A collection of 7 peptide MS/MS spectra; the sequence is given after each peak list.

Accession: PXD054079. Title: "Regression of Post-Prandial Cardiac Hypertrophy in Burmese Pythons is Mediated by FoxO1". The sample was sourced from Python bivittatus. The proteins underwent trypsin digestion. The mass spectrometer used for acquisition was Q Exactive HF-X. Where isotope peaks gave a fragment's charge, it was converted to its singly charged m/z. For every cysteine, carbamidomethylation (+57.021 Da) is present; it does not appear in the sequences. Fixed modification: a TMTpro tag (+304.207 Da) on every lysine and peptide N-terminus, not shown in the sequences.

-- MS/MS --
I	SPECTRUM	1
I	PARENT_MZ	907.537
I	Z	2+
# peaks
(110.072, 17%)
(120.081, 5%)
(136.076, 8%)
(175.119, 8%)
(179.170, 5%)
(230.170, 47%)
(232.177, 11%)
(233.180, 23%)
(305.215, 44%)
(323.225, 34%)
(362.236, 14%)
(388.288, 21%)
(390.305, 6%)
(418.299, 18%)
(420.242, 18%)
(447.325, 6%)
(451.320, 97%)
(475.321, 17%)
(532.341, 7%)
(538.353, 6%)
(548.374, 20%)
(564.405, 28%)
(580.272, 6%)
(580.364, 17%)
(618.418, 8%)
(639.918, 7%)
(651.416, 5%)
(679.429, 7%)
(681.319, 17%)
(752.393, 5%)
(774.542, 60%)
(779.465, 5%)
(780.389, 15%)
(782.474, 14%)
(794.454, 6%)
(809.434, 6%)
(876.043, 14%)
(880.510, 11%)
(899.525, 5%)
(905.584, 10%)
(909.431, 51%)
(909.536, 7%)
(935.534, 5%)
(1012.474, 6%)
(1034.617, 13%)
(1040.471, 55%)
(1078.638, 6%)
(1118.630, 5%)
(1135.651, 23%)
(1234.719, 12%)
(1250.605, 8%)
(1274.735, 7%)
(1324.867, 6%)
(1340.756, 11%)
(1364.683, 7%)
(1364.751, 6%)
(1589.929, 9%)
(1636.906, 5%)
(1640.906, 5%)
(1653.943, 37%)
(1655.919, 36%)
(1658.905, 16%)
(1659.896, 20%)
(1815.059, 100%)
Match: GIGFGGLTQVEK, high
Protein: Cysteine and glycine-rich protein 3 (CSRP3, A0A9F2W7M5); Species: Python bivittatus; Stretches of unproven order: F4-G5, G6-Q9
Peak labels:
| m/z | ion |
|---|---|
| 451.320 | y1 |
| 580.364 | y2 |
| 679.429 | y3 |
| 1078.638 | y7 |
| 362.236 | b1 |
| 475.321 | b2 |
| 532.341 | b3 |
| 1135.651 | b9 |
| 1234.719 | b10 |
| 447.325 | a2 |
| 120.081 | imm(F) |
| 305.215 | whole tag |

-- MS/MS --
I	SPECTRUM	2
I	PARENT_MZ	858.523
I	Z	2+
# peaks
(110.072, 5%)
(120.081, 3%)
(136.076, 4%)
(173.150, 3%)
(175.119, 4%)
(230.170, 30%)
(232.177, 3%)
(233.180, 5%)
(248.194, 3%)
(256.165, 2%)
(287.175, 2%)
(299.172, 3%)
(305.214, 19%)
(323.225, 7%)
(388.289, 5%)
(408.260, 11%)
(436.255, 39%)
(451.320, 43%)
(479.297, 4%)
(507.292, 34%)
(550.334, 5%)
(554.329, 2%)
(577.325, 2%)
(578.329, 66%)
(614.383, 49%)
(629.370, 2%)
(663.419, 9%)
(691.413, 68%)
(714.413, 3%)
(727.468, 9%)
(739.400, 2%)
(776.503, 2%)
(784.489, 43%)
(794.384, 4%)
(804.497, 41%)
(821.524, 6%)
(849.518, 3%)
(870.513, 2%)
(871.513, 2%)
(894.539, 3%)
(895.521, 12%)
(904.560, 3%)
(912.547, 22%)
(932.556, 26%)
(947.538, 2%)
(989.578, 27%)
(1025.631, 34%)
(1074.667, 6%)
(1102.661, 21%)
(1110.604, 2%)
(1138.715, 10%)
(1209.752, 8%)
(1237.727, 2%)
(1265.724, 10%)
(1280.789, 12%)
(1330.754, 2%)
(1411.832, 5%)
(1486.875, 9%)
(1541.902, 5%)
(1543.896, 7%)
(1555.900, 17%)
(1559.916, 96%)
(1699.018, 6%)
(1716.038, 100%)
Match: MAAILQGIYK, high
Protein: Acyl-CoA dehydrogenase family member 10 (ACAD10, A0A9F3W271); Species: Python bivittatus; Stretches of unproven order: none
Peak labels:
| m/z | ion |
|---|---|
| 451.320 | y1 |
| 614.383 | y2 |
| 727.468 | y3 |
| 784.489 | y4 |
| 912.547 | y5 |
| 1025.631 | y6 |
| 1138.715 | y7 |
| 1209.752 | y8 |
| 1280.789 | y9 |
| 436.255 | b1 |
| 507.292 | b2 |
| 578.329 | b3 |
| 691.413 | b4 |
| 804.497 | b5 |
| 932.556 | b6 |
| 989.578 | b7 |
| 1102.661 | b8 |
| 1265.724 | b9 |
| 895.521 | y5-NH3 |
| 408.260 | a1 |
| 479.297 | a2 |
| 550.334 | a3 |
| 663.419 | a4 |
| 776.503 | a5 |
| 904.560 | a6 |
| 1074.667 | a8 |
| 1237.727 | a9 |
| 849.518 | precursor-H2O++ |
| 1716.038 | precursor |
| 256.165 | AAI internal |
| 299.172 | LQG internal |
| 136.076 | imm(Y) |
| 305.214 | whole tag |

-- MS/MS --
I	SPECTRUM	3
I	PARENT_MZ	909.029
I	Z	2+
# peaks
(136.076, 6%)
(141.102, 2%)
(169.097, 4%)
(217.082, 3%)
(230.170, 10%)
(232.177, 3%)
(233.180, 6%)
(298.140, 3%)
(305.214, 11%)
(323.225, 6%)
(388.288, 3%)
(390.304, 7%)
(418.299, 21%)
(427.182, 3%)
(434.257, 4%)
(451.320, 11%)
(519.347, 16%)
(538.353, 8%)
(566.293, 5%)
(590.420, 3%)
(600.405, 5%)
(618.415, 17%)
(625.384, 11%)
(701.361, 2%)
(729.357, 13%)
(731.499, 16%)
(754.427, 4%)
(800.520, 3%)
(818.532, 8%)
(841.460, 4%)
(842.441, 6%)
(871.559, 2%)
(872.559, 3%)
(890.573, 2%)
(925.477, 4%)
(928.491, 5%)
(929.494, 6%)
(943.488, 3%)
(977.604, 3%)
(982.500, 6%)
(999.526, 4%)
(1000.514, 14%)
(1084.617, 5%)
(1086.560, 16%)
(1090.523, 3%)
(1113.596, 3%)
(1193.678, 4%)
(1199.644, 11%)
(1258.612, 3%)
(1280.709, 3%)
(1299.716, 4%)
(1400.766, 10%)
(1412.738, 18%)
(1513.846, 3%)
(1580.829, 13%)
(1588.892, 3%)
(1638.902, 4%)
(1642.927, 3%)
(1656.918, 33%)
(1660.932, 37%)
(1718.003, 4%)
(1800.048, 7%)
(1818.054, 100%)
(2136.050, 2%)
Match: LTVLSASSESSK, high
Protein: Palladin-like (LOC103051858, A0A9F2RC76); Species: Python bivittatus; Stretches of unproven order: none
Peak labels:
| m/z | ion |
|---|---|
| 451.320 | y1 |
| 538.353 | y2 |
| 625.384 | y3 |
| 754.427 | y4 |
| 841.460 | y5 |
| 928.491 | y6 |
| 999.526 | y7 |
| 1086.560 | y8 |
| 1199.644 | y9 |
| 418.299 | b1 |
| 519.347 | b2 |
| 618.415 | b3 |
| 731.499 | b4 |
| 818.532 | b5 |
| 982.500 | y7-NH3 |
| 1280.709 | y10-H2O |
| 600.405 | b3-H2O |
| 800.520 | b5-H2O |
| 871.559 | b6-H2O |
| 390.304 | a1 |
| 590.420 | a3 |
| 305.214 | whole tag |

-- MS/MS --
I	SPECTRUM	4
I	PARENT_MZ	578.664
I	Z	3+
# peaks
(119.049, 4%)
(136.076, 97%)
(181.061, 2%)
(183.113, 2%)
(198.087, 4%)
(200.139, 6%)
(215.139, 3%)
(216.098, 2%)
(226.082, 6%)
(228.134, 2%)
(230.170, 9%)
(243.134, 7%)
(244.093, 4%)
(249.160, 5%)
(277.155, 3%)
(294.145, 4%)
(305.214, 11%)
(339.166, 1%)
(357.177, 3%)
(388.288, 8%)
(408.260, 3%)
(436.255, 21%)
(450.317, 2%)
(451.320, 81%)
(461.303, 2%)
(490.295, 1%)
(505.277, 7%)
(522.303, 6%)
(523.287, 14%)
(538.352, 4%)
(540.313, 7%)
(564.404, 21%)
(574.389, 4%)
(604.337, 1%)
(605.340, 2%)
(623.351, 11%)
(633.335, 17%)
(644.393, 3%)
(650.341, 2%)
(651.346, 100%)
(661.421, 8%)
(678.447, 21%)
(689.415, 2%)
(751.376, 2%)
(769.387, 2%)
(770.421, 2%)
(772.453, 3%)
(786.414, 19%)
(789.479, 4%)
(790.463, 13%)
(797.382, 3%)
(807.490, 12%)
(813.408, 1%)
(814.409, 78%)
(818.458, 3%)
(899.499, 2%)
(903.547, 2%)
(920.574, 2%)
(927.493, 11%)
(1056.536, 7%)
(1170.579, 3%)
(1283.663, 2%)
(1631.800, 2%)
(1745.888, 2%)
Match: MSQYLENLK, high
Protein: NADH-cytochrome b5 reductase (LOC103065095, A0A9F5N0A7); Species: Python bivittatus; Stretches of unproven order: none
Peak labels:
| m/z | ion |
|---|---|
| 451.320 | y1 |
| 564.404 | y2 |
| 678.447 | y3 |
| 807.490 | y4 |
| 920.574 | y5 |
| 436.255 | b1 |
| 523.287 | b2 |
| 651.346 | b3 |
| 814.409 | b4 |
| 927.493 | b5 |
| 1056.536 | b6 |
| 1170.579 | b7 |
| 1283.663 | b8 |
| 661.421 | y3-NH3 |
| 789.479 | y4-H2O |
| 790.463 | y4-NH3 |
| 903.547 | y5-NH3 |
| 505.277 | b2-H2O |
| 633.335 | b3-H2O |
| 797.382 | b4-NH3 |
| 408.260 | a1 |
| 623.351 | a3 |
| 786.414 | a4 |
| 899.499 | a5 |
| 198.087 | SQ-H2O internal |
| 200.139 | NL-CO internal |
| 215.139 | LE-CO internal |
| 216.098 | SQ internal |
| 226.082 | EN-H2O internal |
| 228.134 | NL internal |
| 243.134 | LE internal |
| 244.093 | EN internal |
| 249.160 | YL-CO internal |
| 277.155 | YL internal |
| 339.166 | LEN-H2O internal |
| 357.177 | LEN internal |
| 136.076 | imm(Y) |
| 305.214 | whole tag |

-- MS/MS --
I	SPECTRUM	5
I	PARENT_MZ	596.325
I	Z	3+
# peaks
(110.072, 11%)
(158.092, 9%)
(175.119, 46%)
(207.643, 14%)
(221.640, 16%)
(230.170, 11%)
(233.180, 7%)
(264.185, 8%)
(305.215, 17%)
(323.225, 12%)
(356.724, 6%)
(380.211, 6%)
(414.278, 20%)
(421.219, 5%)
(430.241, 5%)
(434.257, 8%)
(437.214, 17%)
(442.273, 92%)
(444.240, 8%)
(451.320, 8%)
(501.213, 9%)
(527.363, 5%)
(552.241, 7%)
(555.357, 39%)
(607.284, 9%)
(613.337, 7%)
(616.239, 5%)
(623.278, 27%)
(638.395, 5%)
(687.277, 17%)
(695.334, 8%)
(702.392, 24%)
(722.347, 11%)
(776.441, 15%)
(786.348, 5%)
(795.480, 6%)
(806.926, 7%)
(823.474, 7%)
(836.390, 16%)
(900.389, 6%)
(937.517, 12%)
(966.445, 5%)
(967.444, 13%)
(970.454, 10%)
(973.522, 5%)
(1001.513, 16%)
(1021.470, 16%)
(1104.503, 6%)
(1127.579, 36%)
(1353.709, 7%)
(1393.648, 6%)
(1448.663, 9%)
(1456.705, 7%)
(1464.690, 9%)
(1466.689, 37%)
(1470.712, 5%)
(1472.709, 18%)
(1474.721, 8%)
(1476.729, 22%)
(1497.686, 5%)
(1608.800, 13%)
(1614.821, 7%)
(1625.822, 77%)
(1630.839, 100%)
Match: ECTIQEKDR, fairly high
Protein: PHD finger-like domain-containing protein 5A (PHF5A, A0A9F2KWG2); Species: Python bivittatus; Stretches of unproven order: C2-T3, I4-D8
Peak labels:
| m/z | ion |
|---|---|
| 175.119 | y1 |
| 1353.709 | y8 |
| 434.257 | b1 |
| 695.334 | b3 |
| 806.926 | b8++ |
| 158.092 | y1-NH3 |
| 305.215 | whole tag |

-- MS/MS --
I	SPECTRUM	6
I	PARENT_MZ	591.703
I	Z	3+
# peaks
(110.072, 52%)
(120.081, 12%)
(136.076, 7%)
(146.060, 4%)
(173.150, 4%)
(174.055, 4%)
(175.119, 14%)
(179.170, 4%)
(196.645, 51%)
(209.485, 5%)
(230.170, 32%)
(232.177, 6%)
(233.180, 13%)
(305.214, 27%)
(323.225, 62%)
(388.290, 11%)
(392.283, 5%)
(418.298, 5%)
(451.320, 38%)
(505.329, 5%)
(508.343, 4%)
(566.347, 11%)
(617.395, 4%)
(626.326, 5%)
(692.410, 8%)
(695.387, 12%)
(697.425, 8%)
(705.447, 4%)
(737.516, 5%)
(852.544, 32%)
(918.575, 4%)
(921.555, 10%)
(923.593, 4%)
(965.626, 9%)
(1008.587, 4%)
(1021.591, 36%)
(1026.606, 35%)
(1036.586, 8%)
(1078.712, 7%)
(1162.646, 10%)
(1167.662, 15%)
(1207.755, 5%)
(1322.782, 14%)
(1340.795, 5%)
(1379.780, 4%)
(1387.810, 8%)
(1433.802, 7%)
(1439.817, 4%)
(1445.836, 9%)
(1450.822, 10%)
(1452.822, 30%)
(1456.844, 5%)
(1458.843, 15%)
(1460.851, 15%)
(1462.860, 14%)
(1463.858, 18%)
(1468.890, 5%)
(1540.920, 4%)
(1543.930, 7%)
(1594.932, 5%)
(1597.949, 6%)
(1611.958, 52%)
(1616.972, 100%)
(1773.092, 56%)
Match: KDLLEDK, high
Protein: Guanine nucleotide-binding protein subunit alpha (LOC103050016, A0A9F2RAQ5); Species: Python bivittatus; Stretches of unproven order: none
Peak labels:
| m/z | ion |
|---|---|
| 451.320 | y1 |
| 566.347 | y2 |
| 695.387 | y3 |
| 921.555 | y5 |
| 1036.586 | y6 |
| 737.516 | b1 |
| 852.544 | b2 |
| 965.626 | b3 |
| 1078.712 | b4 |
| 1207.755 | b5 |
| 1322.782 | b6 |
| 1773.092 | precursor |
| 305.214 | whole tag |

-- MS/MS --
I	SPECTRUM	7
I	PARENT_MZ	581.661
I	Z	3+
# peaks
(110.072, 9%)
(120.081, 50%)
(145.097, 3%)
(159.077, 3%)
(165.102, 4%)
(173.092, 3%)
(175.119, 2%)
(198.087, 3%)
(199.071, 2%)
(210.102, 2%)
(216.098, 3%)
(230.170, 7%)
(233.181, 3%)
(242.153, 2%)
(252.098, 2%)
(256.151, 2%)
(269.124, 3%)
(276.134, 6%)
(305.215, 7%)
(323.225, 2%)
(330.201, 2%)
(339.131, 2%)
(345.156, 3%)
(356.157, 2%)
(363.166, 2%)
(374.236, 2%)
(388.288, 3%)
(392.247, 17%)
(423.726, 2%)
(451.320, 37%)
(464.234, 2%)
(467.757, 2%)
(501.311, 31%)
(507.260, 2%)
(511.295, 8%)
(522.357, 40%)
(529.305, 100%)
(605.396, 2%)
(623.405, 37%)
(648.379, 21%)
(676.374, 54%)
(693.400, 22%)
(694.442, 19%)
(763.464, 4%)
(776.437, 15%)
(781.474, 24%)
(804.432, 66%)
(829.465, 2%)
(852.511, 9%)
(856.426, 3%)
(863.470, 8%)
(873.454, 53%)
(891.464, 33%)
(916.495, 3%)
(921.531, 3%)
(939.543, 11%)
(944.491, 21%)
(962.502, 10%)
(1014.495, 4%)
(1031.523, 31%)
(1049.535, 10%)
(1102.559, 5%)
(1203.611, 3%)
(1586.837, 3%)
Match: SHFQSASATAK, high
Protein: Armadillo repeat protein deleted in velo-cardio-facial syndrome isoform X1 (ARVCF, A0A9F5MR08); Species: Python bivittatus; Stretches of unproven order: none
Peak labels:
| m/z | ion |
|---|---|
| 451.320 | y1 |
| 522.357 | y2 |
| 623.405 | y3 |
| 694.442 | y4 |
| 781.474 | y5 |
| 852.511 | y6 |
| 939.543 | y7 |
| 392.247 | b1 |
| 529.305 | b2 |
| 676.374 | b3 |
| 804.432 | b4 |
| 891.464 | b5 |
| 962.502 | b6 |
| 1049.535 | b7 |
| 605.396 | y3-H2O |
| 763.464 | y5-H2O |
| 921.531 | y7-H2O |
| 511.295 | b2-H2O |
| 256.151 | b2-H2O++ |
| 873.454 | b5-H2O |
| 944.491 | b6-H2O |
| 1031.523 | b7-H2O |
| 1102.559 | b8-H2O |
| 1203.611 | b9-H2O |
| 501.311 | a2 |
| 648.379 | a3 |
| 776.437 | a4 |
| 863.470 | a5 |
| 145.097 | AT-CO internal |
| 159.077 | SA internal |
| 173.092 | AT internal |
| 198.087 | QS-H2O internal |
| 216.098 | QS internal |
| 276.134 | FQ internal |
| 345.156 | FQS-H2O internal |
| 363.166 | FQS internal |
| 110.072 | imm(H) |
| 120.081 | imm(F) |
| 305.215 | whole tag |